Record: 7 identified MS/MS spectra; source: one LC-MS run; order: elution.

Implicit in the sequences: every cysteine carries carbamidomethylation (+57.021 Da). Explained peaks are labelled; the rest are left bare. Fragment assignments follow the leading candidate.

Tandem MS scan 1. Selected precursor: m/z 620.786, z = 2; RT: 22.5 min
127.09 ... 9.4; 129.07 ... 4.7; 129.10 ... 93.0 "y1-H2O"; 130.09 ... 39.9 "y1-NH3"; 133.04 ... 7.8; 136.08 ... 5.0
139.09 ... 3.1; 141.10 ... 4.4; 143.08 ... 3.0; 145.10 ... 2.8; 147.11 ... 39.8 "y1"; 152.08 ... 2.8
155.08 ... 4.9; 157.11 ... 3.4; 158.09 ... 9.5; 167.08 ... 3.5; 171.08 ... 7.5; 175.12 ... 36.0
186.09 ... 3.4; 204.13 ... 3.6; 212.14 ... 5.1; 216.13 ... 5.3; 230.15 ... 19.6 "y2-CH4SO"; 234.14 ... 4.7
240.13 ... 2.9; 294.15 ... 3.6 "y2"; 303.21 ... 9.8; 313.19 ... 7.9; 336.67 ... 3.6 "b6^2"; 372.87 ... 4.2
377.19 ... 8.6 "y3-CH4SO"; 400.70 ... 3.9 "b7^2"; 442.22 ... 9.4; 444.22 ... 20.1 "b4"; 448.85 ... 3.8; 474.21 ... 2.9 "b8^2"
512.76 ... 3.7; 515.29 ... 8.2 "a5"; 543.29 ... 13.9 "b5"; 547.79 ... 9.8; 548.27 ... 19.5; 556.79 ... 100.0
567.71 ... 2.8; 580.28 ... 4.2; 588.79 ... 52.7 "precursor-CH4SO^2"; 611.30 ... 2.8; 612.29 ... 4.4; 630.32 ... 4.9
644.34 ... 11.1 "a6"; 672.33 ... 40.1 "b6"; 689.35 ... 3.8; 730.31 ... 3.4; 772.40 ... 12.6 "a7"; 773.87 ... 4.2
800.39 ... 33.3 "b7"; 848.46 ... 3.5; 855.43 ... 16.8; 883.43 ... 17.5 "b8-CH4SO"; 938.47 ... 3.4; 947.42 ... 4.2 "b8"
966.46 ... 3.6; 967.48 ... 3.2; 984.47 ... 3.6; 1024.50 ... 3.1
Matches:
- RGTEVEQM(ox)M(ox)K | very high, 99%
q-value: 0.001

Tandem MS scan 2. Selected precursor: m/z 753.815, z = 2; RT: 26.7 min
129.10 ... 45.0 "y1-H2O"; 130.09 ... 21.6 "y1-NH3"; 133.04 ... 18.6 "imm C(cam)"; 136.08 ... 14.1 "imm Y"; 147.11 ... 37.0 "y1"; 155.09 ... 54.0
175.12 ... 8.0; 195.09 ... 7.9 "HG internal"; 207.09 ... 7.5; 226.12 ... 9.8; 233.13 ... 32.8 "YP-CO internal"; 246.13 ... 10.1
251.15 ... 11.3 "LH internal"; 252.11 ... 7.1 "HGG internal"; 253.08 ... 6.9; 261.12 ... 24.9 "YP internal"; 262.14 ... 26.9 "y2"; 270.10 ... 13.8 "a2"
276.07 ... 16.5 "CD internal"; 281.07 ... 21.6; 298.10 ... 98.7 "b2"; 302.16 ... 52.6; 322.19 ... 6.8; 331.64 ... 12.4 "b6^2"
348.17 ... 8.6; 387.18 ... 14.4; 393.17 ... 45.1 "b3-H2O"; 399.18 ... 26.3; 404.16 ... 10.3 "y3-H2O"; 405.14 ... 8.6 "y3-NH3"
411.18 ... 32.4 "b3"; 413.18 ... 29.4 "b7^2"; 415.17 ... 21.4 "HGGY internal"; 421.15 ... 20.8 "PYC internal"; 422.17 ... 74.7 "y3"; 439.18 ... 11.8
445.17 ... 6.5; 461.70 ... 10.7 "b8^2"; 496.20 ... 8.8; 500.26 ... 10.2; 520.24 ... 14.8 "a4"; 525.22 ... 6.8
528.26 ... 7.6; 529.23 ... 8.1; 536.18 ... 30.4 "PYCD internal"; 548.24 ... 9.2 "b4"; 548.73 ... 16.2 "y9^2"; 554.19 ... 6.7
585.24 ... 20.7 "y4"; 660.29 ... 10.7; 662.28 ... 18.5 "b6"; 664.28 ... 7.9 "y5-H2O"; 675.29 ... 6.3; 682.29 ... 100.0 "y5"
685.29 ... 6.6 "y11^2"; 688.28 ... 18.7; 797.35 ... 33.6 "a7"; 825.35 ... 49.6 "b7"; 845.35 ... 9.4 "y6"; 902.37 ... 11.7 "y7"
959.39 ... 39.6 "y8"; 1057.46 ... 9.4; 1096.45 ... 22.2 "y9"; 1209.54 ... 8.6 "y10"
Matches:
- HCLHGGYPYCDK | very high, 99%
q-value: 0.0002

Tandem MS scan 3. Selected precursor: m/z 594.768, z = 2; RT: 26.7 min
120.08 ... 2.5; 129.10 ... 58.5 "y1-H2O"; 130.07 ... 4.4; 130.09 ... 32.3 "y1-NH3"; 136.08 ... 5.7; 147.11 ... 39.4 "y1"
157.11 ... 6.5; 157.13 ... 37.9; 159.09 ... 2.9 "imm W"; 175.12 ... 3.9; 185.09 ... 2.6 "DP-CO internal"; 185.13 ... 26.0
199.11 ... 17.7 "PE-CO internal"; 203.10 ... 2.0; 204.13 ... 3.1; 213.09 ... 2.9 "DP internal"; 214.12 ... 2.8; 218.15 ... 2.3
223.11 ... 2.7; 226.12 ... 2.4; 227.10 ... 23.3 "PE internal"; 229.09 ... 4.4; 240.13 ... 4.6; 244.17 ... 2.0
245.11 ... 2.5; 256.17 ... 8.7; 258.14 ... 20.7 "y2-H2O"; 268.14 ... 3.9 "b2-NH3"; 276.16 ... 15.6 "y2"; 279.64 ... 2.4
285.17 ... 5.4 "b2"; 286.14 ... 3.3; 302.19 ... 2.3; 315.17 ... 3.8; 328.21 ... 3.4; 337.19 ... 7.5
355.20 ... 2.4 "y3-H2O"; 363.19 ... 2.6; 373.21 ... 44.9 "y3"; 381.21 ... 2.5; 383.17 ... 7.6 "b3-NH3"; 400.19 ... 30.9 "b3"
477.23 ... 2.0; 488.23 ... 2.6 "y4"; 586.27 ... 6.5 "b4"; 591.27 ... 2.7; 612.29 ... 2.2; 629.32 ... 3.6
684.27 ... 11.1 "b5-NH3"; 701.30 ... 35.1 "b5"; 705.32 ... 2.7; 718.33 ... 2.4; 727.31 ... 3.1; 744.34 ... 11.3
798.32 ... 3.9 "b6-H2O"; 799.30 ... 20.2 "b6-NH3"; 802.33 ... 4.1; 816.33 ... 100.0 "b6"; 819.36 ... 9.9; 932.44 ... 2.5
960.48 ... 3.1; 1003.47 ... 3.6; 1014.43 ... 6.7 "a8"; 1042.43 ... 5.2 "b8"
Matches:
- RQDWDDPEK | very high, 99%
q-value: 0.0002
Likely also present: ALAINNNNSEK, 2+, precursor 594.30. Ions: b2 185.13, b3 256.17, y3 363.19, y4 477.23, y5 591.27, y6 705.32, y7 819.36, y8 932.44

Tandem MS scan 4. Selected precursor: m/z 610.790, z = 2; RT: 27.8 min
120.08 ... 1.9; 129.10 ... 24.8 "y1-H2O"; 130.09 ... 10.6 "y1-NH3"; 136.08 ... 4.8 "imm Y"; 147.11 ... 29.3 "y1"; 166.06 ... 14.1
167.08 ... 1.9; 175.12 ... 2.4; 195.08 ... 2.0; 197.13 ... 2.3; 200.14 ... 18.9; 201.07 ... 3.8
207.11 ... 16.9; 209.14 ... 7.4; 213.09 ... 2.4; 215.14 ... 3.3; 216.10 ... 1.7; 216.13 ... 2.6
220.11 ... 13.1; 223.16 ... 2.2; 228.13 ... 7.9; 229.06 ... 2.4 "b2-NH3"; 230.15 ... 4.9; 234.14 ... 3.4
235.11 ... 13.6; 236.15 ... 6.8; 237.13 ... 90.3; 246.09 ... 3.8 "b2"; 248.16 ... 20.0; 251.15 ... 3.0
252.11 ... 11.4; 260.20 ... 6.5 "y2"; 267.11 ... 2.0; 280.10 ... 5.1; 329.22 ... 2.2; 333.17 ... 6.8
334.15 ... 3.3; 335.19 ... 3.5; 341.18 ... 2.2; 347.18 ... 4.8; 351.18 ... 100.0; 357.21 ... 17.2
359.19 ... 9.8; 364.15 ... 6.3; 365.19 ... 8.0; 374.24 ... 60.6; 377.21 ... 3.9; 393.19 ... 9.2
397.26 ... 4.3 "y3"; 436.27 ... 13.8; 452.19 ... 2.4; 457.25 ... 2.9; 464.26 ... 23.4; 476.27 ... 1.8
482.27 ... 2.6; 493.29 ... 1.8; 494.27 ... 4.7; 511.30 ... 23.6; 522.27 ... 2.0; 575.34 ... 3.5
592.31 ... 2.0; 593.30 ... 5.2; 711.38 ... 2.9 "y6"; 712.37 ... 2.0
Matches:
- MNTYNAEHIK | high, 90%
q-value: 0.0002

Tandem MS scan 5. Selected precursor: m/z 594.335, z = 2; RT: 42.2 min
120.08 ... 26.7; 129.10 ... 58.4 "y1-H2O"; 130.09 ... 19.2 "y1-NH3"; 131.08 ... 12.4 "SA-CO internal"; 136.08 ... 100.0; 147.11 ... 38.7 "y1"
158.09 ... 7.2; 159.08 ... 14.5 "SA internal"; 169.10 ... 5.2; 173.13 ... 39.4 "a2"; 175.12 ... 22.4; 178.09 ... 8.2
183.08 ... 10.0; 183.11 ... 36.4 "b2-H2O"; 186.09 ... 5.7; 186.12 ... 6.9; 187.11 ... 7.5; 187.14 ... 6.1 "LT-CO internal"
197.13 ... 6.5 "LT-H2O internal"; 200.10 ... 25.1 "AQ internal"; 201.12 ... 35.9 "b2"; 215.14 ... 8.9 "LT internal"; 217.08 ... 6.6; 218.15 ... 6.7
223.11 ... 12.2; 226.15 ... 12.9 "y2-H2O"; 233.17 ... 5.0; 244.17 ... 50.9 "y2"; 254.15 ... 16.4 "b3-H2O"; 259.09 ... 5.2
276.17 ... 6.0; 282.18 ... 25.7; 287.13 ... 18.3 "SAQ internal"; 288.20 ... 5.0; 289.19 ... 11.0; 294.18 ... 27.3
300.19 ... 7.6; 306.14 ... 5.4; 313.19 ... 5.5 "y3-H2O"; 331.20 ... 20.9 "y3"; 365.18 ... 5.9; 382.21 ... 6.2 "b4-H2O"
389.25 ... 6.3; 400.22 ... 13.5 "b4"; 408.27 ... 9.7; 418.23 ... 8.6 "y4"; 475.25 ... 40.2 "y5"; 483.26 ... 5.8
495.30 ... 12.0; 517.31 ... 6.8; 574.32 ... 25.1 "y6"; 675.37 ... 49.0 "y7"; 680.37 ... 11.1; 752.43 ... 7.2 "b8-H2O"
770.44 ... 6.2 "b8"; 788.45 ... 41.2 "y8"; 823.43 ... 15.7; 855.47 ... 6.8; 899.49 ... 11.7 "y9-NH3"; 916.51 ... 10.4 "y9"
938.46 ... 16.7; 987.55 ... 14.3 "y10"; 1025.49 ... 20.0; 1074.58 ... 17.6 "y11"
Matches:
- ISAQLTVGSSPK | very high, 99%
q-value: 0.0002

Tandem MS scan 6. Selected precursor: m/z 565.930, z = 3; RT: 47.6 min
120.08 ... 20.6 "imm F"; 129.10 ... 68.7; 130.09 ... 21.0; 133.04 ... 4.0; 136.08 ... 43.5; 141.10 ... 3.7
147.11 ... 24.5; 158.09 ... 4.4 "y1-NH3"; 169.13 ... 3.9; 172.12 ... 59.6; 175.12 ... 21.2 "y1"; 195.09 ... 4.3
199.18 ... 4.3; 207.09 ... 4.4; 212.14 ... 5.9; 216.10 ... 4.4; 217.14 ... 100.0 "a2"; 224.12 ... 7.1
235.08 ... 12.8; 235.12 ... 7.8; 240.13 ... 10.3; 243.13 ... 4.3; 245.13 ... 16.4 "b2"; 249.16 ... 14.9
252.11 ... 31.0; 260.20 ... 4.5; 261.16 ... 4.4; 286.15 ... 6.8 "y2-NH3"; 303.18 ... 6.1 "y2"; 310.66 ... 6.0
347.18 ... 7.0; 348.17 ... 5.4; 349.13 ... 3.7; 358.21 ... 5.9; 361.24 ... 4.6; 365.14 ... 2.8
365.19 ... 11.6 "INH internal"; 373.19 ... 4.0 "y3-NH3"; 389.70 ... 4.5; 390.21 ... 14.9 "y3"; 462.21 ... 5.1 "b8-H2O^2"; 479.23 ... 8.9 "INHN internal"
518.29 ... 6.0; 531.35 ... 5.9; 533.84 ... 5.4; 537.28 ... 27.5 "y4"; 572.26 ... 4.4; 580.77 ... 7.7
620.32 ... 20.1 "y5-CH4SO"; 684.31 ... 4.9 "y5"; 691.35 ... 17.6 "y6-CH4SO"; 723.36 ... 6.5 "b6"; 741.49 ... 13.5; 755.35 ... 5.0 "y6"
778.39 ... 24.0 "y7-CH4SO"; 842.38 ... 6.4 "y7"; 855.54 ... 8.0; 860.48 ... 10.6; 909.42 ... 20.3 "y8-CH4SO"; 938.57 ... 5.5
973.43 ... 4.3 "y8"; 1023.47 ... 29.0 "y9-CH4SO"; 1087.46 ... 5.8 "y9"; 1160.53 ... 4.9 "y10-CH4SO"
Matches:
- MIINHNMSAM(ox)FSQR | very high, 99%
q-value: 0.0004

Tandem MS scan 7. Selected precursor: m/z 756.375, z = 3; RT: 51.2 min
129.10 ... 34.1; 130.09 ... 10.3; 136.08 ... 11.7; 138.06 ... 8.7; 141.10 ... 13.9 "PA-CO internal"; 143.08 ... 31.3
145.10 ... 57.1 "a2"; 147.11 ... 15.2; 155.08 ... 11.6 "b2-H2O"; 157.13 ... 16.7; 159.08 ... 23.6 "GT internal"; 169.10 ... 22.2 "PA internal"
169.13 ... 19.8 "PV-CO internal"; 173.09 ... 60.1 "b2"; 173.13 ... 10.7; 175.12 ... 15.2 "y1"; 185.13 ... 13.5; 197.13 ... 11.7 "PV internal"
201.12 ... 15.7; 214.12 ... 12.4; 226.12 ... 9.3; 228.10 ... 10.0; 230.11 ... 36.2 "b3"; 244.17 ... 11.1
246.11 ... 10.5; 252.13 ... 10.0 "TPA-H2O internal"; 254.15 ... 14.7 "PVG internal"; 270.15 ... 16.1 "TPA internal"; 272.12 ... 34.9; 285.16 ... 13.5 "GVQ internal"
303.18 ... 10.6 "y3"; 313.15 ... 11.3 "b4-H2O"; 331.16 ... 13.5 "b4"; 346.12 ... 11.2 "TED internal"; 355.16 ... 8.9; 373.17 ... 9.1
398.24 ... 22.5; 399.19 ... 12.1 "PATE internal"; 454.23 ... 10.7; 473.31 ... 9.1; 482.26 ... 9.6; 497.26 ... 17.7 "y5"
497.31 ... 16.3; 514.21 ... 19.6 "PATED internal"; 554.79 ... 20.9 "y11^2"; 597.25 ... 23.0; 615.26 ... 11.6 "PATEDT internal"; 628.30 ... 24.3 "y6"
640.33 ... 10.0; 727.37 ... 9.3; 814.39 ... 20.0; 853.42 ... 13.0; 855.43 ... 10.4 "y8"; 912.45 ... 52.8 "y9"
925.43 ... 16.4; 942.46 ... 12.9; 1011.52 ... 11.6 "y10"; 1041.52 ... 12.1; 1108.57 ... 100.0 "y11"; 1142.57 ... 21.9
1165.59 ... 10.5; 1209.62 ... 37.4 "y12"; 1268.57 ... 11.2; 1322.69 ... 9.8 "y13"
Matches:
- TAGTPATEDTITPVGVQMGHGAR | very high, 98%
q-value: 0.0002

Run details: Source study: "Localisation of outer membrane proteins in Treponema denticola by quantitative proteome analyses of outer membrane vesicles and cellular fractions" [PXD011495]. Species sampled: Treponema denticola ATCC 35405. The sample: strain: ATCC 35405. The digest was prepared with trypsin. Source instrument: Q Exactive.